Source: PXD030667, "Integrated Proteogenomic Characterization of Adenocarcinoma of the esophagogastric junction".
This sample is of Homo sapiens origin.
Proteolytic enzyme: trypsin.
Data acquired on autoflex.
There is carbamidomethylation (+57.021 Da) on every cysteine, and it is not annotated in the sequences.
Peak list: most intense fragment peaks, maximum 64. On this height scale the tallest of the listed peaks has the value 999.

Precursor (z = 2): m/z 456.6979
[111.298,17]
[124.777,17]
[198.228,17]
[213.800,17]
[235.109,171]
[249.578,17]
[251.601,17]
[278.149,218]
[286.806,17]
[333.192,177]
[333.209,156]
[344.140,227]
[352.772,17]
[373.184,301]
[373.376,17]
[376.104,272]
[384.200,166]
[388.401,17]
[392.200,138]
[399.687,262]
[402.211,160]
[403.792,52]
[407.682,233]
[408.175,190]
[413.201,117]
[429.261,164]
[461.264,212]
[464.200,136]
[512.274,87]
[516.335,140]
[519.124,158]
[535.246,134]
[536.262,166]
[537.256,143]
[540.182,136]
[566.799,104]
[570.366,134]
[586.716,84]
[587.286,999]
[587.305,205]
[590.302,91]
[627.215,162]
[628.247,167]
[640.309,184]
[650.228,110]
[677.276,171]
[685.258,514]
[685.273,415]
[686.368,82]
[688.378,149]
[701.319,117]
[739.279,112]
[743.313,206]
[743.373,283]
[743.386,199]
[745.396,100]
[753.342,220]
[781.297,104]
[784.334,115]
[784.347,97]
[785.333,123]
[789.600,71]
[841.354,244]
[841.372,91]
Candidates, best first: {"AGVGQS[+79.9663]WK": "very high"}
Modifications: phosphorylation on S6
Calculated mass: 911.3902 Da
Matched intensity: 25%
Bond coverage: 5 of 7
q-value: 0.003
Species: Homo sapiens
Residues whose order the peaks leave open: Q5-S6, W7-K8
Peak identities:
mz,ion
587.29,y5-H3PO4
685.27,y5
841.35,y7
743.39,y7-H3PO4
333.19,y2
628.25,y4
402.21,y3-H3PO4
784.33,y6
686.37,y6-H3PO4